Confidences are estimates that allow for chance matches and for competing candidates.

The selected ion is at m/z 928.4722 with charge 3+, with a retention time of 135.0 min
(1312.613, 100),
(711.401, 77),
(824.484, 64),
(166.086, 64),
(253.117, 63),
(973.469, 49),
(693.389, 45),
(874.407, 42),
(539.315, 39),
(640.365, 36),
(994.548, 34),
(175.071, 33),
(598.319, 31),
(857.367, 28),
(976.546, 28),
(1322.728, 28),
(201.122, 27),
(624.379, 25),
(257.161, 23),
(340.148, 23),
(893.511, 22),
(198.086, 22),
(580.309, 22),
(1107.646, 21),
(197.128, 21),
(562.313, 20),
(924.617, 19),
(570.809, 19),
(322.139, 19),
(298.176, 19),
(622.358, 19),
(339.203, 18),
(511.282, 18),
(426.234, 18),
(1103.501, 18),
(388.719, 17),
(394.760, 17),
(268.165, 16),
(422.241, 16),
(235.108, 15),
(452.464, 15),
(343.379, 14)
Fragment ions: 166.086: y1 +F, 253.117: y2 +S, 340.148: y3 +S, 1312.613: y13, 201.122: b2 +IS, 298.176: b3 +P, 539.315: b6 +VAA, 640.365: b7 +T, 711.401: b8 +A, 824.484: b9 +I, 235.108: y2-H2O, 322.139: y3-H2O, 622.358: b7-H2O, 693.389: b8-H2O, 893.511: b10-H2O, 994.548: b11-H2O, 1107.646: b12-H2O, 1322.728: b14-H2O, 175.071: internal SS, 197.128: internal PV, 268.165: internal PVA, 339.203: internal PVAA, 511.282: internal PVAATA
Candidate: ISPVAATAISTIQSMPLSGFGNSNVSSF (good)
Mods: none; Monoisotopic mass: 2782.3847 Da; Backbone bonds with an ion: 10 of 27; Cleavage: one end was not made by the enzyme

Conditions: Sample origin: Arabidopsis thaliana. Digest: trypsin.